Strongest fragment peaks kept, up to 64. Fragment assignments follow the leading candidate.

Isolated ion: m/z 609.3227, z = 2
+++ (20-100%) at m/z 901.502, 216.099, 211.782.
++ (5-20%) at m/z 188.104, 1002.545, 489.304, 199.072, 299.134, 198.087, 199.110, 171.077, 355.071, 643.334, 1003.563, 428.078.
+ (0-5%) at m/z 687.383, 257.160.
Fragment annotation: 489.30 y4+, 901.50 y8+, 1002.55 y9+, 216.10 b2+, 257.16 y2-H2O+, 198.09 b2-H2O+, 199.07 b2-NH3+, 299.13 b3-H2O+, 188.10 a2+, 199.11 TP internal
Suggested sequence: NTTPESVTLQK (good, 90%)
Mods: none; Molecular formula: C51H88N14O20; Theoretical neutral mass: 1216.6299 Da; Mass error: +0.8 ppm; Explained intensity: 78%; Cleavages seen: 3 of 10; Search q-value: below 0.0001; From protein: UDP-N-acetylmuramoyl-L-alanyl-D-glutamate--2,6-diaminopimelate ligase (murE, Q03523); Location: 150-160; Protein's organism: Bacillus subtilis; Observed mass: 1216.631 Da; Residues whose order the peaks leave open: N1-T2, P4-V7, T8-K11

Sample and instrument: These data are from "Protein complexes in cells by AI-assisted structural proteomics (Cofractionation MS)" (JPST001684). The sample was taken from Bacillus subtilis subsp. subtilis str. 168. Experimental condition: strain: 168. Peptides were produced with trypsin as the protease. What were the spectra measured on? Q Exactive.